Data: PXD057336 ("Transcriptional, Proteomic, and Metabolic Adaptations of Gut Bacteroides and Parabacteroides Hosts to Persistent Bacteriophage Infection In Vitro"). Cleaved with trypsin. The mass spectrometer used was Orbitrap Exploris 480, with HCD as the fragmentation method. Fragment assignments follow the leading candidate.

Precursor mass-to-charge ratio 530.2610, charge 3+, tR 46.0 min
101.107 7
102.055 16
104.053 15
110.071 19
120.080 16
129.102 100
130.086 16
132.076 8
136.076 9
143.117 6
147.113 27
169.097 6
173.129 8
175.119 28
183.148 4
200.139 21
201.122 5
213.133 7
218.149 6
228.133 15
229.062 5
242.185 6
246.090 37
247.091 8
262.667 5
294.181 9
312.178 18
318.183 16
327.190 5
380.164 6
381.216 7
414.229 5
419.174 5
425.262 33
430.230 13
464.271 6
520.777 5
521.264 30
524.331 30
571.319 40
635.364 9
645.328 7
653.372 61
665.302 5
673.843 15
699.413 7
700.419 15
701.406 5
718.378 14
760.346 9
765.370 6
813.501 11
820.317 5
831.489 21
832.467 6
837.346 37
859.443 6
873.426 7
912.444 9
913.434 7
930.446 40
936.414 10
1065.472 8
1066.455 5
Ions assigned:
ion	m/z
y1	175.119
y2	312.178
y3	425.262
y3 2+	213.133
y4	524.331
y4 2+	262.667
y5	653.372
y5 2+	327.190
y12 2+	673.843
b3	380.164
b6	665.302
b8	837.346
b8 2+	419.174
b9	936.414
y5-H2O	635.364
y5-H2O 2+	318.183
b8-NH3	820.317
imm. E	102.055
imm. H	110.071
Best candidate: NQHGIDDGVEVLHR, probability 0.90
Modifications: none
Elemental formula: C66H105N23O23
Calculated mass: 1587.7754 Da
Mass error: -8.9 ppm
Explained intensity: 35%
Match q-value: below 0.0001
Neutral mass: 1587.761 Da
Order not fixed by the main ion series: N1-Q2, G4-D6, D7-G8
Probably co-isolated: KGLDTYSFK, charge 2, m/z 529.78; its peaks: y1 147.113, y2 294.181, y3 381.216, y5 645.328, y6 760.346, b8 912.444